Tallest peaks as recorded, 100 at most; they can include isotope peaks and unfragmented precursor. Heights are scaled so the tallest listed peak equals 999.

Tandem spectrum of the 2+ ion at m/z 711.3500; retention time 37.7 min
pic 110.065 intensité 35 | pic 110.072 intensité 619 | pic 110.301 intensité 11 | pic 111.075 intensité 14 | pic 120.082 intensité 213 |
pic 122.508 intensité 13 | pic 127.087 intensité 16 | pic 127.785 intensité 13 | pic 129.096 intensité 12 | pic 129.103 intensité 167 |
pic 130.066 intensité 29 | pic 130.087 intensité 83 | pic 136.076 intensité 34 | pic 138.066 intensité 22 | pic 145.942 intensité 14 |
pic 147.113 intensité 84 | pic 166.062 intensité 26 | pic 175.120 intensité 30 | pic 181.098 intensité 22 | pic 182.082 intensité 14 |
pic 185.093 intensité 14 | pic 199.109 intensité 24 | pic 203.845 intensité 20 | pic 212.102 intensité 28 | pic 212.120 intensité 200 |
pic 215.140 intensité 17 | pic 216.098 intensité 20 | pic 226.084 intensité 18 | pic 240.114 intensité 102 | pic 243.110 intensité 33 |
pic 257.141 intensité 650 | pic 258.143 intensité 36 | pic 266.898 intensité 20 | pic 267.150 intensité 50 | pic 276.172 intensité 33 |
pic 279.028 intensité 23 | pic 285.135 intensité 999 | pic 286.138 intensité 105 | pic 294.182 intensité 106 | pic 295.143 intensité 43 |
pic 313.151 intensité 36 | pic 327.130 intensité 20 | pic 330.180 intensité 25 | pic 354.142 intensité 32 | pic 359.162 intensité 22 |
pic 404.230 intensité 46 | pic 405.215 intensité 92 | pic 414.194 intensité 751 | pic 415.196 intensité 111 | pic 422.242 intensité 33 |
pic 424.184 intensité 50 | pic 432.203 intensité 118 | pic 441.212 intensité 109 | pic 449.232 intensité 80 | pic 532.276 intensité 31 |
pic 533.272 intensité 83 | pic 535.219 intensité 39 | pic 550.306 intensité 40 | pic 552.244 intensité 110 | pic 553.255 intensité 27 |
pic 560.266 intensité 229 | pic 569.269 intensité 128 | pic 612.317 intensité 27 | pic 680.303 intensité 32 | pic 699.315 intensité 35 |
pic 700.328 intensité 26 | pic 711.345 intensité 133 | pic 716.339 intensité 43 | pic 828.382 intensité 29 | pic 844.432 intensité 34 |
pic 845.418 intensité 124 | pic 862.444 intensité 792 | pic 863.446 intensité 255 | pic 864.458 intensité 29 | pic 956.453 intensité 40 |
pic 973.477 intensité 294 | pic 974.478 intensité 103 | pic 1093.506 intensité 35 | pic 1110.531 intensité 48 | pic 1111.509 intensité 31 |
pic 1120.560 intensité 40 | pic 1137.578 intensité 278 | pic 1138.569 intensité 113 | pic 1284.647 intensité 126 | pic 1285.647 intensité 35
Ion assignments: 147.113 = y1, 294.182 = y2, 422.242 = y3, 550.306 = y4, 862.444 = y7, 1137.578 = y9, 1284.647 = y10, 285.135 = b2, 432.203 = b3, 560.266 = b4, 129.103 = y1-H2O, 130.087 = y1-NH3, 276.172 = y2-H2O, 404.230 = y3-H2O, 405.215 = y3-NH3, 533.272 = y4-NH3, 844.432 = y7-H2O, 845.418 = y7-NH3, 973.477 = y8-NH3, 1120.560 = y9-NH3, 414.194 = b3-H2O, 1110.531 = b9-H2O, 1111.509 = b9-NH3, 257.141 = a2, 181.098 = internal-PT-H2O, 199.109 = internal-PT, 216.098 = internal-TN, 243.110 = internal-NQ, 267.150 = internal-FF-CO, 295.143 = internal-FF, 313.151 = internal-PTN, 441.212 = internal-QPTN, 569.269 = internal-PTNQQ, 716.339 = internal-PTNQQF, 110.072 = H immonium, 120.082 = F immonium, 111.075 = H immonium iso1, 258.143 = a2 iso1, 286.138 = b2 iso1, 415.196 = b3-H2O iso1, 863.446 = y7 iso1, 974.478 = y8-NH3 iso1, 1285.647 = y10 iso1
What it could be:
  HFFQPTNQQFK	0.90
Modified residues: none | Formula: C67H92N18O17 | Precursor mass error: -2.3 ppm | Protein match: THO complex subunit 1 (THOC1, Q96FV9) | Position in protein: 506-516 | Organism: Homo sapiens | Neutral mass: 1420.685 Da

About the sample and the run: Source organism: Homo sapiens. Tandem mass spectra were obtained by HCD.